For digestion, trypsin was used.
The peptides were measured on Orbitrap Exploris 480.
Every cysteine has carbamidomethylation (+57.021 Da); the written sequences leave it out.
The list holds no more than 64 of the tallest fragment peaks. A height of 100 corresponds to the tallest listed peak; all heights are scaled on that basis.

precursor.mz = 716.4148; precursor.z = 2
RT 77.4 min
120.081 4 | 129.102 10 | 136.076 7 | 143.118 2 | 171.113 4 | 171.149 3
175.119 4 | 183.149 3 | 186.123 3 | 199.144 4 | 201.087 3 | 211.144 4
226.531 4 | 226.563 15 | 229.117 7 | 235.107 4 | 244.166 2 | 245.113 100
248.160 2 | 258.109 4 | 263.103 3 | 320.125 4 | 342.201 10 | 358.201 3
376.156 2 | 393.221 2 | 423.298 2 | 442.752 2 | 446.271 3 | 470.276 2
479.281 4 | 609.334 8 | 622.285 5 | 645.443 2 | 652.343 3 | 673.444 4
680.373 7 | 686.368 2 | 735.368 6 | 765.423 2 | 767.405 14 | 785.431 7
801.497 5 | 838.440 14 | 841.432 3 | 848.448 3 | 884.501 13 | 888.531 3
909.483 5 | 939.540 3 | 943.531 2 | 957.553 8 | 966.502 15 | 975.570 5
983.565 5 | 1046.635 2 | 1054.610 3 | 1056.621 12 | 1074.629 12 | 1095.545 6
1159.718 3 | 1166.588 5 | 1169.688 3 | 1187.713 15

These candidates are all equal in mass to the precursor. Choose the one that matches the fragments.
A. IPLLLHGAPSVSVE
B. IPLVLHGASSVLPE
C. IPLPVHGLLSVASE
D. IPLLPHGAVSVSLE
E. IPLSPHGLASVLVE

B: IPLVLHGASSVLPE. The b and y ion matches total 1 for A, 10 for B, 1 for C, 1 for D and 1 for E.

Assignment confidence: high, 99%
Peak assignments:
183.149 a2
211.144 b2
245.113 y2
358.201 y3
423.298 b4
479.281 b10-18^2
645.443 a6
673.444 b6
801.497 b8
888.531 b9
957.553 b10-18
975.570 b10
1046.635 a11
1056.621 b11-18
1074.629 b11
1159.718 a12
1187.713 b12